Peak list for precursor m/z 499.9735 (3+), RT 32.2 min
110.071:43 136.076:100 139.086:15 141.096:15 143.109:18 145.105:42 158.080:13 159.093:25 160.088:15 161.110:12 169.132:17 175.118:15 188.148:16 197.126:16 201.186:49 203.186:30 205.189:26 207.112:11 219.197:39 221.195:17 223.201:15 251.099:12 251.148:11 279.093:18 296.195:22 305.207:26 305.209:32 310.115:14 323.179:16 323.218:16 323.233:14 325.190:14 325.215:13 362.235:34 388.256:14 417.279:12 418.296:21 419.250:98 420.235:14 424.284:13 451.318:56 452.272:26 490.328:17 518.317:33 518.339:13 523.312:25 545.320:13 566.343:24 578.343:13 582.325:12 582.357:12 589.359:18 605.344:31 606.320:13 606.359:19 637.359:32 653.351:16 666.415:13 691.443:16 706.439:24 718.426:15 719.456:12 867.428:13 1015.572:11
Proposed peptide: [+304.2054]-NVLSLTDK[+304.2054]
Match confidence: 95%
Competing matches: n/a
Share of listed intensity explained: 20%
Cleavages seen: 5 of 7
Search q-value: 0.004
Protein match: Integrin beta-1 (ITGB1, P53713)
Neutral mass: 1496.899 Da
Residues the ladder does not order: L3-S4, L5-T6
Annotated peaks: 305.209 tag ion | 325.190 y3-H2O++ | 419.250 b1 | 451.318 y1 | 490.328 a2 | 518.317 b2 | 566.343 y2 | 718.426 b4

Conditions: The sample analysed here came from Felis catus. Conditions of this sample: time: 7 days post-infection. The proteins underwent trypsin digestion. Measurements were performed with TripleTOF 5600 as the instrument.